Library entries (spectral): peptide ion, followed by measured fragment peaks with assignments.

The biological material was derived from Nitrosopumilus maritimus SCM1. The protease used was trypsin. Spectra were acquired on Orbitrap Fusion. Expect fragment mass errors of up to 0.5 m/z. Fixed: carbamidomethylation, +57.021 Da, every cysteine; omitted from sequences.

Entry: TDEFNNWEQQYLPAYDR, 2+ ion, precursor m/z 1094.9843
175.13,8.8 <y1>
217.11,5.1 <b2>
273.16,2.5 <y2-NH3>
290.14,4.7 <y2>
346.13,8.0 <b3>
398.17,3.3
415.17,2.8
447.13,2.4
453.21,5.9 <y3>
454.22,3.0
509.30,2.4
524.23,4.0 <y4>
544.26,3.2
545.15,2.5
603.42,3.9
607.26,3.0 <b5>
621.37,100.0 <y5>
621.78,2.8
622.33,29.7
623.37,3.2
686.26,3.1
704.21,3.9 <b6-NH3>
705.36,3.0
721.30,2.6 <b6>
734.40,22.4 <y6>
735.45,6.1 <y6 M+1>
846.38,2.6
890.35,6.3 <b7-NH3>
891.12,2.5
897.47,15.9 <y7>
898.44,8.2 <y7 M+1>
907.43,5.6 <b7>
911.46,4.0
1002.34,2.3
1019.39,2.9 <b8-NH3>
1020.46,2.3 <b8-NH3 M+1>
1025.50,11.8 <y8>
1026.52,7.6 <y8 M+1>
1036.43,2.5 <b8>
1078.47,3.5
1136.52,3.1
1153.60,13.9 <y9>
1154.59,14.3
1164.52,2.4 <b9>
1258.58,2.6
1264.63,3.6
1265.60,3.5
1275.54,3.5 <b10-NH3>
1282.67,19.9 <y10>
1283.65,15.0 <y10 M+1>
1284.66,7.9
1292.48,2.3 <b10>
1377.67,4.4
1438.66,2.4 <b11-NH3>
1455.60,3.4 <b11>
1456.73,3.0 <b11 M+1>
1468.70,8.7 <y11>
1469.76,8.3 <y11 M+1>
1534.74,2.7
1582.85,4.9 <y12>
1583.74,5.1 <y12 M+1>
1584.75,2.3
1696.81,2.4 <y13>
1697.82,3.6
Estimated confidence: very strong

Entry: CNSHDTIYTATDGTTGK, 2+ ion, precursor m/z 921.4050
147.13,10.7 <y1>
204.12,19.7 <y2>
230.01,9.0
305.18,26.6 <y3>
362.10,18.9 <b3>
406.24,11.4 <y4>
463.28,54.1 <y5>
471.14,10.7 <a4>
482.17,7.4 <b4-NH3>
499.23,24.0 <b4>
573.33,9.3
578.32,19.9 <y6>
597.19,10.3 <b5-NH3>
614.26,25.0 <b5>
615.18,8.7 <b5 M+1>
679.34,32.5 <y7>
680.25,8.8 <y7 M+1>
697.23,10.6 <b6-H2O>
698.20,7.5
715.24,25.6 <b6>
716.33,7.4 <b6 M+1>
740.90,13.9 <y14++>
741.39,9.7
750.41,22.0 <y8>
784.40,24.0 <y15++>
784.89,13.3
792.93,7.9
800.41,8.2 <a7>
810.34,23.6 <b7-H2O>
810.81,8.4
811.39,18.8
828.38,48.7 <b7>
829.33,8.4 <b7 M+1>
833.40,9.8 <y9-H2O>
851.46,39.5 <y9>
903.40,20.5
903.92,25.3
904.44,21.0
912.39,70.8 <precursor-H2O++>
912.94,100.0
913.42,54.4
990.48,7.3
991.44,25.5 <b8>
992.37,13.2 <b8 M+1>
996.49,13.4 <y10-H2O>
1014.51,75.3 <y10>
1015.56,20.4 <y10 M+1>
1074.45,14.6 <b9-H2O>
1092.52,18.1 <b9>
1127.58,26.7 <y11>
1128.58,8.2 <y11 M+1>
1162.63,9.6
1163.56,17.2 <b10>
1164.61,9.5 <b10 M+1>
1210.61,7.5 <y12-H2O>
1228.62,44.2 <y12>
1229.61,13.5 <y12 M+1>
1325.70,9.0 <y13-H2O>
1343.66,48.7 <y13>
1344.64,26.7 <y13 M+1>
1379.61,25.2 <b12>
1380.61,10.2 <b12 M+1>
1480.71,11.5 <y14>
1537.66,12.5 <b14>
Estimated confidence: very strong

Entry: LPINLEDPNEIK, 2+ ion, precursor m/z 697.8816
129.16,8.1 <y1-H2O>
130.10,7.6
147.10,15.4 <y1>
183.21,56.3 <a2>
184.17,3.3
211.17,49.1 <b2>
212.18,9.9
228.15,9.4
260.25,19.8 <y2>
324.25,10.9 <b3>
325.25,23.0
326.17,3.8
341.23,17.4
409.27,4.4
410.28,7.7 <a4>
421.28,4.9 <b4-NH3>
438.31,27.9 <b4>
439.27,6.9 <b4 M+1>
454.25,9.3
456.24,4.6
472.22,6.1
523.36,6.7 <a5>
551.41,11.0 <b5>
567.36,8.2
568.31,3.6
582.39,3.4 <y5-H2O>
583.34,5.2 <y5-NH3>
585.35,3.5
600.39,100.0 <y5>
601.40,24.0 <y5 M+1>
632.96,7.8
633.37,4.6
641.39,47.3 <y11++>
641.88,35.6
680.45,7.7 <b6>
681.42,4.4 <b6 M+1>
682.36,12.8
683.38,5.7
689.39,7.9
689.91,10.3
715.45,17.5 <y6>
716.44,4.2 <y6 M+1>
778.40,4.5 <b7-NH3>
795.49,37.0 <b7>
796.48,12.8 <b7 M+1>
806.50,6.8
844.43,38.4 <y7>
845.46,13.1 <y7 M+1>
957.53,27.6 <y8>
958.57,11.8 <y8 M+1>
1006.54,6.6 <b9>
1022.59,5.8
1054.59,5.9 <y9-NH3>
1071.60,78.2 <y9>
1072.57,42.6 <y9 M+1>
1082.57,4.6
1118.65,5.3 <b10-NH3>
1135.62,12.5 <b10>
1136.60,5.5 <b10 M+1>
1184.66,30.6 <y10>
1185.69,18.6 <y10 M+1>
1195.58,4.6
1281.77,6.3 <y11>
1282.76,5.2 <y11 M+1>
Estimated confidence: very strong

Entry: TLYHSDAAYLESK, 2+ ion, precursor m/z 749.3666
129.09,18.9 <y1-H2O>
136.08,32.9 <imm(Y)>
147.13,13.4 <y1>
175.22,15.3
187.21,49.7 <a2>
215.16,30.8 <b2>
233.25,13.3
234.19,47.9 <y2>
243.16,22.0
244.18,17.8
261.13,22.1
284.19,25.4
285.21,12.4
301.16,23.0
302.22,21.8
340.16,14.7
345.18,15.8 <y3-H2O>
363.20,23.8 <y3>
476.33,24.9 <y4>
481.68,19.6
482.27,25.5
487.28,22.6 <a4>
488.35,12.8
515.33,33.9 <b4>
560.82,58.7 <y10++>
561.30,31.7
633.41,17.4
639.29,15.5 <y5>
642.32,59.6 <y11++>
642.83,35.3
645.32,12.7
648.30,14.3
699.40,12.8 <b6-H2O>
710.36,12.5 <y6>
718.33,13.7
719.41,23.1
739.97,16.3
740.40,37.4 <precursor-H2O++>
768.44,14.1
770.42,13.5 <b7-H2O>
781.46,17.6 <y7>
788.47,13.8 <b7>
850.38,26.6
851.35,21.3
852.48,14.8
859.44,37.2 <b8>
860.50,14.7 <b8 M+1>
896.50,33.2 <y8>
897.46,13.2 <y8 M+1>
962.52,14.9
963.54,41.3
964.50,52.2
965.53,46.9
983.51,100.0 <y9>
984.47,29.1 <y9 M+1>
1022.55,33.7 <b9>
1063.58,17.7
1064.57,16.1
1120.54,36.7 <y10>
1121.59,25.3 <y10 M+1>
1131.57,12.8
1264.62,13.6 <b11>
1283.60,24.3 <y11>
1284.71,12.8 <y11 M+1>
Estimated confidence: very strong